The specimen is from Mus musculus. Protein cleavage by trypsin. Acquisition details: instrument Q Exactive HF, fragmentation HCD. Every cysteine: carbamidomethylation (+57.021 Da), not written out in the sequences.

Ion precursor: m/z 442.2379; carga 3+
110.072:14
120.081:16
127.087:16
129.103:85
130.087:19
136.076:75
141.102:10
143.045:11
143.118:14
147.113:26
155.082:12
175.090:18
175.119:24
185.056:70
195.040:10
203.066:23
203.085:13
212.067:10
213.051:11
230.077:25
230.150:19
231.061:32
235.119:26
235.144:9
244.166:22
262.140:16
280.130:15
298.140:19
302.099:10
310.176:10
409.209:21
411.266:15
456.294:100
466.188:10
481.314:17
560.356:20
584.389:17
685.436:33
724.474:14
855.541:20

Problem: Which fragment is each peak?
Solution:
* 147.113 = y1+
* 244.166 = y2+
* 724.474 = y7+
* 411.266 = y8++
* 231.061 = b2+
* 302.099 = b3+
* 129.103 = y1-H2O+
* 130.087 = y1-NH3+
* 213.051 = b2-H2O+
* 203.066 = a2+

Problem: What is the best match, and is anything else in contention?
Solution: DDAMAPGPVKVPK 0.99

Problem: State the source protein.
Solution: Protein diaphanous homolog 1 (Diaph1, O08808), residues 1223 to 1235.

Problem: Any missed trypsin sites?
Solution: The missed-cleavage count is 1, with no cut after K10.

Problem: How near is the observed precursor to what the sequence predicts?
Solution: Since the calculated m/z is 442.2358, the error works out to +4.7 ppm.

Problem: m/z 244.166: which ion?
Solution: It is y2+ at m/z 244.166: the last 2 residues (PK), charge 1+.